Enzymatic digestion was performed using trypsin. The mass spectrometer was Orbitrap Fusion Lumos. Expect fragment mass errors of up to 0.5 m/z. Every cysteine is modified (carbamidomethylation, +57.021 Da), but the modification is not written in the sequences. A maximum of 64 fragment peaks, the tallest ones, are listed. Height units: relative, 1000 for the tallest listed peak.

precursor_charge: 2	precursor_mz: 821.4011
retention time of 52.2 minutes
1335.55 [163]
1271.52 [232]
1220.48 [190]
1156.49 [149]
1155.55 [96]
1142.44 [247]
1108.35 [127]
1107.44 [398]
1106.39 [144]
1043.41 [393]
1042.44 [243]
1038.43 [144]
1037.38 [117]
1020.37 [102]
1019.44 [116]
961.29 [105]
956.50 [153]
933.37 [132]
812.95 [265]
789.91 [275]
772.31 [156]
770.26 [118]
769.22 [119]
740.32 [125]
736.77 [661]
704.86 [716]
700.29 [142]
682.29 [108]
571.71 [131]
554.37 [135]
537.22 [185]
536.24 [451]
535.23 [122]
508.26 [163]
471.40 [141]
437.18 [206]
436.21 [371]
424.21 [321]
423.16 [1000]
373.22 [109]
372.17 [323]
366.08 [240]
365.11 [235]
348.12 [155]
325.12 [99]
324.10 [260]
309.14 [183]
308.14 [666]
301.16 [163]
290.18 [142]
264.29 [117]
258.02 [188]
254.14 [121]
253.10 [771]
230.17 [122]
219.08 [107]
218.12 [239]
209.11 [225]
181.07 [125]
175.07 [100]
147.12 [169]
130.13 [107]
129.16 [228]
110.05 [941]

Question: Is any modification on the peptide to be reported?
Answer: Yes, this peptide has oxidation on M13.

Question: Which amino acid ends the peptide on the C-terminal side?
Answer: Lysine, written K.

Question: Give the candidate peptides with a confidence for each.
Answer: VAHDISSYSFVAM[Oxidation]AK
Chance of being right: 99%
Other candidates: nothing close

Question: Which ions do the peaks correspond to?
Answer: y1 147.12 | y2 218.12 | y3 365.11 | y4 436.21 | y5 535.23 | y6 682.29 | y7 769.22 | y9 1019.44 | y10 1106.39 | y13^2 736.77 | b3 308.14 | b4 423.16 | b5 536.24 | b10 1107.44 | y1-H2O 129.16 | y3-NH3 348.12 | b3-H2O 290.18 | a5 508.26 | H immonium 110.05 | b4 M+1 424.21 | b5 M+1 537.22 | b10 M+1 1108.35

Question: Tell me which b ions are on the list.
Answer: b3, b4, b5 and b10.

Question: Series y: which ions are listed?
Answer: y1, y2, y3, y4, y5, y6, y7, y9, y10 and y13.

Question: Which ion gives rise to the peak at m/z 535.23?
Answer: The ion at m/z 535.23 is y5, corresponding to the last 5 residues (VAMAK), charge 1+.

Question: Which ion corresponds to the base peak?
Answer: The identity of the m/z 423.16 peak is b4: the first 4 residues (VAHD), charge 1+.